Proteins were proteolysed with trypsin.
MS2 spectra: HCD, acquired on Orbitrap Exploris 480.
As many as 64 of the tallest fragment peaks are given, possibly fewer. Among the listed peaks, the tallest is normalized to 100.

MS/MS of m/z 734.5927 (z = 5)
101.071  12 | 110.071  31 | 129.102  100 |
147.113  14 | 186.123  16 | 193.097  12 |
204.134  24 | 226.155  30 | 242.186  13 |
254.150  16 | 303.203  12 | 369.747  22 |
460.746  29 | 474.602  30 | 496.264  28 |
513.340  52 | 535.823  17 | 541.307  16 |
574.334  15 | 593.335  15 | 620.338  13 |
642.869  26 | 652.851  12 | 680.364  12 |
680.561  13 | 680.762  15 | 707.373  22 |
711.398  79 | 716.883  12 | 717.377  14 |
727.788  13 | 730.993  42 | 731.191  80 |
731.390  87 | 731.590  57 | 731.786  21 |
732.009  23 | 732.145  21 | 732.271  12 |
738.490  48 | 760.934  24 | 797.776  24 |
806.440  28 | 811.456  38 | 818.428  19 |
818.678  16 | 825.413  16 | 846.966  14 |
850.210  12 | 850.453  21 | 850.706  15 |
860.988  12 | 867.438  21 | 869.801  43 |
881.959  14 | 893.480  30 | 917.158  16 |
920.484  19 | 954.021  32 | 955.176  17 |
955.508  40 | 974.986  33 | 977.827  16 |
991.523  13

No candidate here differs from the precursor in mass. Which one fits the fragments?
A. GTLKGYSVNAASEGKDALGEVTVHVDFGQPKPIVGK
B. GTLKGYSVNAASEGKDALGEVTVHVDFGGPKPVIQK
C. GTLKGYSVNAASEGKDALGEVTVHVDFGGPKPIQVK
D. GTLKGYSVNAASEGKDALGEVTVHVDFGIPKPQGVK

GTLKGYSVNAASEGKDALGEVTVHVDFGQPKPIVGK, choice A. Tally of matched b and y ions: 33 for A, 27 for B, 27 for C and 28 for D.

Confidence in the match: confident
Annotated peaks:
ion	m/z
Q immonium	101.07
H immonium	110.07
y1-H2O	129.10
y1	147.11
y2-H2O	186.12
y2	204.13
internal-PK	226.16
internal-LK	242.19
b3-H2O	254.15
y3	303.20
y7++	369.75
b9++	460.75
y13+++	474.60
b10++	496.26
y5	513.34
y10++	535.82
y15+++	541.31
y16+++	574.33
y11++	593.34
b6	620.34
y12++	642.87
y33^5	680.36
y33^5 13C	680.56
y33^5 13C2	680.76
b7	707.37
y13++	711.40
prec-H2O^5	730.99
prec-NH3^5	731.19
prec-NH3^5 13C	731.39
prec-NH3^5 13C2	731.59
prec-NH3^5 13C3	731.79
y7	738.49
y14++	760.93
y23+++	797.78
b8	806.44
y15++	811.46
b17++	825.41
y16++	860.99
y25+++	869.80
b18++	881.96
y26+++	893.48
y27+++	917.16
b9	920.48
y18++	954.02
y28+++	955.18
y28+++ 13C	955.51
b20++	974.99
b29+++	977.83
b10	991.52